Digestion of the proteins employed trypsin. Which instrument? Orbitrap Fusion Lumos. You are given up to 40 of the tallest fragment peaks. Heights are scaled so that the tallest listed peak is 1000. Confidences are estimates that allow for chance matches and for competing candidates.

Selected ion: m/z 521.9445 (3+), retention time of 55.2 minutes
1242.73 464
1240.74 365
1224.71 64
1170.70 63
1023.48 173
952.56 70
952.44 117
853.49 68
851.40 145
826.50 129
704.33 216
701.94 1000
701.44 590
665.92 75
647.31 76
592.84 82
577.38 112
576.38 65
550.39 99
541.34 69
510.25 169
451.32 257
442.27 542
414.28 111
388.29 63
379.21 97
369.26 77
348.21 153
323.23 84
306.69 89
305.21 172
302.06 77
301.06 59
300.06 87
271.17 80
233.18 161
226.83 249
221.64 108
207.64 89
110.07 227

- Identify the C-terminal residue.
  Residue: arginine (R).

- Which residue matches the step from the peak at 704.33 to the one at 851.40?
  The two peaks differ by 147.07; this matches phenylalanine (F), residue mass 147.07.

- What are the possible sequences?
  (tmtpro)-HVATFGHMFGR
Match confidence: near certain, 99%
Could also be: none

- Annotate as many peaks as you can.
  immonium H = 110.07, b1 2+ = 221.64, b2 2+ = 271.17, cleaved tag = 305.21, b3 2+ = 306.69, b4-H2O 2+ = 348.21, y3 = 379.21, a1 = 414.28, b1 = 442.27, y4 = 510.25, b2 = 541.34, y5 = 647.31, y6 = 704.33, y7 = 851.40, y8 = 952.44, y9 = 1023.48